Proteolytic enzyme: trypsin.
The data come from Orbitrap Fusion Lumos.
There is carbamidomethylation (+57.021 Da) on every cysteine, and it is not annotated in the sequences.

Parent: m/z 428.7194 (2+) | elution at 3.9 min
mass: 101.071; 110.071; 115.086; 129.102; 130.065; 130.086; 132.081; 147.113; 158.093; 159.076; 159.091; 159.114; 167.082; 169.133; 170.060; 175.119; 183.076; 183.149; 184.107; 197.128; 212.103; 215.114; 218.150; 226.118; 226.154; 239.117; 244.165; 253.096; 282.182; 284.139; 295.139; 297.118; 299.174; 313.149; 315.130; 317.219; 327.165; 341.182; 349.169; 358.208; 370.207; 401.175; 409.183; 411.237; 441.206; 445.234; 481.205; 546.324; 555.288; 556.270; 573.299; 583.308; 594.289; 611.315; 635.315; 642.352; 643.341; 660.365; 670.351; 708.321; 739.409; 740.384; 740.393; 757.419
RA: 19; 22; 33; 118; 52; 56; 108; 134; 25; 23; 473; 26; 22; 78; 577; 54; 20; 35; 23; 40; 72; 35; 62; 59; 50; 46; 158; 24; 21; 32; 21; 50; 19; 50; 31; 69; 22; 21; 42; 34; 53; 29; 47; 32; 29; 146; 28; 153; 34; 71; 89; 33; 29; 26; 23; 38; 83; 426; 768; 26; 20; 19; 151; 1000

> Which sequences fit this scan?
#1 WPQSNPK, near certain

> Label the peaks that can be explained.
147.113 [y1], 244.165 [y2], 358.208 [y3], 573.299 [y5], 670.351 [y6], 284.139 [b2], 129.102 [y1-H2O], 130.086 [y1-NH3], 226.154 [y2-H2O], 341.182 [y3-NH3], 555.288 [y5-H2O], 556.270 [y5-NH3], 327.165 [y6-NH3^2+], 295.139 [internal PQS-H2O], 313.149 [internal PQS], 101.071 [Q immonium], 159.091 [W immonium]

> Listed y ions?
y1, y2, y3, y5 and y6.

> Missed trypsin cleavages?
Zero.

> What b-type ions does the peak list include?
b2.